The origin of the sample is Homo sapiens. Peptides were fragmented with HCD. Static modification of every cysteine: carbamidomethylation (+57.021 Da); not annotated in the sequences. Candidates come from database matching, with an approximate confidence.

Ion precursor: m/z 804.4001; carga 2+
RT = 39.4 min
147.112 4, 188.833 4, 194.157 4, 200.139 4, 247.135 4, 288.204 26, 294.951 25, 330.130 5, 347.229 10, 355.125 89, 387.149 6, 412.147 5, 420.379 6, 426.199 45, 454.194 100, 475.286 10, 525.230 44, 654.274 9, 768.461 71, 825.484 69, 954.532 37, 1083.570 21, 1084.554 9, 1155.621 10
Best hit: [Gln->pyro-Glu]-QDQVAEEGPPVQSLK
Probability correct: 99%
Molecular formula: C69H110N18O26
Share of listed intensity explained: 84%
From protein: HCLS1-binding protein 3 (HS1BP3, Q53T59)
Location: 173-187
Fragment annotation: 147.112 is y1, 347.229 is y3, 475.286 is y4, 768.461 is y7, 825.484 is y8, 954.532 is y9, 1083.570 is y10, 355.125 is b3, 454.194 is b4, 525.230 is b5, 654.274 is b6, 426.199 is a4, 330.130 is int(AEE), 387.149 is int(AEEG)